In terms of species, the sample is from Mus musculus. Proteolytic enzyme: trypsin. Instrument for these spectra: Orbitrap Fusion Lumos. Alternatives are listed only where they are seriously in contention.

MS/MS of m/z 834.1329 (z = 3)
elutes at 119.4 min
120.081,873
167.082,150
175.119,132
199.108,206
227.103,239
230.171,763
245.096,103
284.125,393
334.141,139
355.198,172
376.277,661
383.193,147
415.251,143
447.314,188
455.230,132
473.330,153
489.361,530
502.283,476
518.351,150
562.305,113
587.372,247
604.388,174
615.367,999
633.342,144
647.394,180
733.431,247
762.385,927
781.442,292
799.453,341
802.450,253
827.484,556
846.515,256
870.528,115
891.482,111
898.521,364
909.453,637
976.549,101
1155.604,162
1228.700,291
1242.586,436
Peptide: [+229.1629]-GQSLPSVMGSVPEGVLEDIK[+229.1629] (confident)
Modified residues: a TMT 6/10/11-plex tag on the N-terminus and a TMT 6/10/11-plex tag on K20
Theoretical neutral mass: 2499.3660 Da
Precursor mass error: +4.3 ppm
Share of listed intensity explained: 52%
Source protein: Actin-related protein 10 (Actr10, Q9QZB7)
Residues: 192-211
Precursor neutral mass: 2499.377 Da
Order not shown by the fragments: G1-Q2, P5-S6, M8-V11, P12-V15
Fragment assignments: 376.277 = y_1 +K[+229.1629] | 489.361 = y_2 +I | 604.388 = y_3 +D | 733.431 = y_4 +E | 846.515 = y_5 +L | 1228.700 = y_9 | 415.251 = b_2 +[+229.1629]-GQ | 502.283 = b_3 +S | 615.367 = b_4 +L | 799.453 = b_6 +PS | 898.521 = b_7 +V | 781.442 = b_6-H2O | 1155.604 = b_10-H2O | 587.372 = a_4 | 870.528 = a_7 | 284.125 = int PEG | 383.193 = int VPEG | 230.171 = whole tag